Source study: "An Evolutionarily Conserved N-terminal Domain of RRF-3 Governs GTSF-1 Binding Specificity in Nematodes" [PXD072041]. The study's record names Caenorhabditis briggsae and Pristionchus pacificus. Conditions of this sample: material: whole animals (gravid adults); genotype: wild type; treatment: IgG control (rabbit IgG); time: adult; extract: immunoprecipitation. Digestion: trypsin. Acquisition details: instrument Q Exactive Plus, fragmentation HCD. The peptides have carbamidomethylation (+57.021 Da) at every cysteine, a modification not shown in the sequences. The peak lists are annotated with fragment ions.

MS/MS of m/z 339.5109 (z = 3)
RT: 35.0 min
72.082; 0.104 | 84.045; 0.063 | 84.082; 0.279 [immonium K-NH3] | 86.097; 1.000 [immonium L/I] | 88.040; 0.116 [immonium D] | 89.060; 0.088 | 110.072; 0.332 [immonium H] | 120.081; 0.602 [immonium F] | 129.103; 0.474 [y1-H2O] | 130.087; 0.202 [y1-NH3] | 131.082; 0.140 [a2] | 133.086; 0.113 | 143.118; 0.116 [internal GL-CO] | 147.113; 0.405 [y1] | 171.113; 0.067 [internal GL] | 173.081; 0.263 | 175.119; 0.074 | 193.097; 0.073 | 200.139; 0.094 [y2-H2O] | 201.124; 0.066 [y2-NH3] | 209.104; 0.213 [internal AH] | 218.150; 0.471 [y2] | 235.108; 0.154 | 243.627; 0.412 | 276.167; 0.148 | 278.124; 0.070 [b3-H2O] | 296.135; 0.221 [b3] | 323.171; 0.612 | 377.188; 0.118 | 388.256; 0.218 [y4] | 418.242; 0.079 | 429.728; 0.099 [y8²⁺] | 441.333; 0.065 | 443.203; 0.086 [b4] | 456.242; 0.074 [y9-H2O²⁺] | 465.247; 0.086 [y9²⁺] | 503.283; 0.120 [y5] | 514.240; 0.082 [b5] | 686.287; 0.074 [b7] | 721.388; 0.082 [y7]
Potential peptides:
#1 SAHFADGLAK, 99%
Chemical formula: C45H69N13O14
Calculated monoisotopic mass: 1015.5087 Da
Intensity explained: 71%
Bond coverage: 9 of 9
From protein: Adenosine 3'-phospho 5'-phosphosulfate transporter 2 (WBGene00091297, A0A2A6CIJ6)
Taxon: Pristionchus pacificus
Observed mass: 1015.511 Da
Order taken from the database: none